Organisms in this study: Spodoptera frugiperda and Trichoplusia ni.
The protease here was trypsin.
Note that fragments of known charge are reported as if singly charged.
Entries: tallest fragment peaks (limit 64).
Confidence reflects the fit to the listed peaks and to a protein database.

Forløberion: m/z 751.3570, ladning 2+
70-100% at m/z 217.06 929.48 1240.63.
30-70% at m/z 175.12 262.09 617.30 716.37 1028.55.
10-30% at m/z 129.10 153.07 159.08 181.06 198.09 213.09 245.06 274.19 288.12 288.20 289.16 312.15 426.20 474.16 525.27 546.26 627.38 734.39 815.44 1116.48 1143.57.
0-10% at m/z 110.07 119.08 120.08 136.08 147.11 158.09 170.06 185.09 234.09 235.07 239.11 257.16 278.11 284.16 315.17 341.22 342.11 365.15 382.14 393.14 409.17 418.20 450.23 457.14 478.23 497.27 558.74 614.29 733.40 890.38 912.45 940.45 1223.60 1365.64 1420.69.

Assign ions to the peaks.
y1 +R 175.12
y2 +N 289.16
y3 +E 418.20
y4 +Q 546.26
y5 +A 617.30
y6 +V 716.37
y7 +V 815.44
y8 +N 929.48
y9 +V 1028.55
y10 +D 1143.57
y11 +P 1240.63
b2 +M[+15.9949]N 262.09
b4 +PD 474.16
y1-NH3 158.09
y8-NH3 912.45
y11-NH3 1223.60
b2-CH4SO 198.09
b2-NH3 245.06
b3-NH3 342.11
b4-NH3 457.14
a2 234.09
internal PD-CO 185.09
internal PD 213.09
internal PDV 312.15
internal NPDV 426.20
internal PDVNV 525.27

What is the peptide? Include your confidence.
M[+15.9949]NPDVNVVAQENR
Match confidence: almost certain, 99%

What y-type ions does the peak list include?
y1, y2, y3, y4, y5, y6, y7, y8, y9, y10 and y11.

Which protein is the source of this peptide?
E1 ubiquitin-activating enzyme (LOC118269427, A0A2H1X2R9, Spodoptera frugiperda), residues 528 to 540.

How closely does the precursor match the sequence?
Using the theoretical m/z of 751.3568, one obtains an error of +0.2 ppm.

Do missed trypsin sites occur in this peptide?
There are none.